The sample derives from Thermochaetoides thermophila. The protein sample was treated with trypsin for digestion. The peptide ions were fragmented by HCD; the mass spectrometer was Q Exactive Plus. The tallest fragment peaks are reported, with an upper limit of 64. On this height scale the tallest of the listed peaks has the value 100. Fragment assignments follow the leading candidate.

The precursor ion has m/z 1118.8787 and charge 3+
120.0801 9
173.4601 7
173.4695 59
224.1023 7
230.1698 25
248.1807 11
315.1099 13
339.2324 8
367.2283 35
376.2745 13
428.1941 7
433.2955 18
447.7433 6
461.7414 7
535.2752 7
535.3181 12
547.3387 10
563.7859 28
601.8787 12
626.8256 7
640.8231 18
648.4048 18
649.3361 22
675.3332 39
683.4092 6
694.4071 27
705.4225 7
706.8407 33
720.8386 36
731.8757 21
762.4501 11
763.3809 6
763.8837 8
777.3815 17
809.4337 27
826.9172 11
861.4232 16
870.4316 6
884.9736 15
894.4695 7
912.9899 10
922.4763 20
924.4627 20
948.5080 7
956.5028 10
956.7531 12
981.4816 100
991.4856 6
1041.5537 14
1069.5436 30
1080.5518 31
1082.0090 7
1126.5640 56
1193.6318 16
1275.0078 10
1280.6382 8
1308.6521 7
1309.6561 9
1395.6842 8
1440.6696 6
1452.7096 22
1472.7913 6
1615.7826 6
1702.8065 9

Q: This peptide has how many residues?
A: It contains 28 residues.

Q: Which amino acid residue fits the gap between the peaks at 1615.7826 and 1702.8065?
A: Peak-to-peak difference 87.0239; matches serine (S), residue mass 87.0320.

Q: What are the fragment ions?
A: 376.2745 (y1), 433.2955 (y2), 547.3387 (y3), 694.4071 (y4), 809.4337 (y5), 924.4627 (y6), 981.4816 (y7), 1080.5518 (y8), 1193.6318 (y9), 1308.6521 (y10), 1395.6842 (y11), 1452.7096 (y12), 1615.7826 (y13), 1702.8065 (y14), 367.2283 (b1), 535.3181 (b3), 648.4048 (b4), 705.4225 (b5), 762.4501 (b6), 922.4763 (b7), 461.7414 (b7²⁺), 1069.5436 (b8), 535.2752 (b8²⁺), 1126.5640 (b9), 563.7859 (b9²⁺), 1280.6382 (b11), 640.8231 (b11²⁺), 1440.6696 (b12), 720.8386 (b12²⁺), 777.3815 (b13²⁺), 826.9172 (b14²⁺), 870.4316 (b15²⁺), 861.4232 (b15-H2O²⁺), 339.2324 (a1), 1041.5537 (a8), 315.1099 (internal PGC(+57.02)), 428.1941 (internal PGC(+57.02)L), 120.0801 (imm F), 230.1698 (cleaved tag), 1309.6561 (y10 isotope)

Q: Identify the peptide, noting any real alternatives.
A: (+229.16)-HPALGGC(+57.02)FGPGC(+57.02)LVSYGSDLVGDDFNGK(+229.16)
Chance of being right: 99%

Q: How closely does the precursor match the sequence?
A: Calculated m/z: 1118.8811; error: -2.1 ppm.

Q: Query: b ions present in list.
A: b1, b3, b4, b5, b6, b7, b8, b9, b11, b12, b13, b14 and b15.

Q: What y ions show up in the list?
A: y1, y2, y3, y4, y5, y6, y7, y8, y9, y10, y11, y12, y13 and y14.

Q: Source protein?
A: Serine-type endopeptidase-like protein (CTHT_0039850, G0S8P3, Chaetomium thermophilum), residues 168 to 195.